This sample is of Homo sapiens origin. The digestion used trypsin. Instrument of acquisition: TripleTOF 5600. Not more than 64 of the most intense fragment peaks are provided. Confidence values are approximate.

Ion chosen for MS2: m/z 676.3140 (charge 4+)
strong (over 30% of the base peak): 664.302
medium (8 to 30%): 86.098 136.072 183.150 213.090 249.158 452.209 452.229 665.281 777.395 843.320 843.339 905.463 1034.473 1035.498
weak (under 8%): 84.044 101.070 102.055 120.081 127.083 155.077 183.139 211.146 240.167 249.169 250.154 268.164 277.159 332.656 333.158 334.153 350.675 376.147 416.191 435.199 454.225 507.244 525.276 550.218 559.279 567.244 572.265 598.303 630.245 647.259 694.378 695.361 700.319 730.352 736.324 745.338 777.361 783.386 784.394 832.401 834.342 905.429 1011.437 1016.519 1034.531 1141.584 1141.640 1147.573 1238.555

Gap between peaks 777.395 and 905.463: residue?
Gap of 128.068 observed, consistent with residue mass 128.059 for glutamine (Q).

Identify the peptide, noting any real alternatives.
1. YIYDQC(cam)PAVAGYGPIEQLPDYNR, probability 0.99

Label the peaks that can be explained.
452.229 y3 +YNR | 567.244 y4 +D | 664.302 y5 +P | 332.656 y5(2+) | 777.395 y6 +L | 905.463 y7 +Q | 1034.473 y8 +E | 1147.573 y9 +I | 277.159 b2 +YI | 843.339 b6 | 1011.437 b8 +PA | 1238.555 b11 +VAG | 435.199 y3-17 | 550.218 y4-17 | 665.281 b5-18 | 249.158 a2 | 183.150 int. PI-28 | 211.146 int. PI | 213.090 int. PD | 84.044 immonium E-18 | 86.098 immonium L/I | 101.070 immonium Q | 102.055 immonium E

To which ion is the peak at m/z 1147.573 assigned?
Peak at m/z 1147.573, assigned y9: the last 9 residues (IEQLPDYNR), charge 1+.